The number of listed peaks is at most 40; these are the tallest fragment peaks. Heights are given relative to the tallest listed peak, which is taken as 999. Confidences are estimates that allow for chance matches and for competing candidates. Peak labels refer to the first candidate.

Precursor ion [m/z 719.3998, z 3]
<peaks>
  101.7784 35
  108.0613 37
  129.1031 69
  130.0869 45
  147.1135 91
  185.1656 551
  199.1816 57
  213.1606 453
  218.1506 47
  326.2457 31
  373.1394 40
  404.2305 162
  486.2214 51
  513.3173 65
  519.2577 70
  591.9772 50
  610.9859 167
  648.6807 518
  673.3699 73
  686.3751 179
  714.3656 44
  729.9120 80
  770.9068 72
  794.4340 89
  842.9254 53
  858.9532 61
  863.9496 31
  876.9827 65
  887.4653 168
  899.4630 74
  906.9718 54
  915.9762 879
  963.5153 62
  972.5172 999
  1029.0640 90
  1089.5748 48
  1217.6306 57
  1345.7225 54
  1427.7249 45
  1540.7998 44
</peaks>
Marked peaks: y1 +K (147.11); y2 +A (218.15); y3 +W (404.23); y4 +D (519.26); y9 (1089.57); y10 +Q (1217.63); y11 +K (1345.72); y11++ (673.37); y12++ +I (729.91); y13++ +E (794.43); y14++ +E (858.95); y15++ +G (887.47); y16++ +G (915.98); y16+++ (610.99); y17++ +L (972.52); y17+++ (648.68); y18++ +L (1029.06); y18+++ (686.38); b2 +VL (213.16); b3 +L (326.25); b16++ (876.98); y1-H2O (129.10); y1-NH3 (130.09); y16-H2O++ (906.97); y17-H2O++ (963.52); a2 (185.17); internal-GGEE (373.14)
Ranked matches:
1. VLLGGEEIKQSVRIDDWAK	near certain, 99%
Modifications: none | Molecular formula: C96H158N26O30 | Theoretical neutral mass: 2155.1637 Da | Precursor mass error: +6.4 ppm | Explained intensity: 89% | Bonds covered: 14 of 18 | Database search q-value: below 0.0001 | Species: Nitratidesulfovibrio vulgaris | Order not shown by the fragments: S11-D15

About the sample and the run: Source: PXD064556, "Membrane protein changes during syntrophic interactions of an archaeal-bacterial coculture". The study's record names Nitratidesulfovibrio vulgaris str. Hildenborough and Methanococcus maripaludis S2. The sample: material: whole cells; medium: CCMA medium, anaerobic, 37 °C; time: stationary phase. Proteolysis: trypsin. Acquired on Orbitrap Exploris 480 with HCD.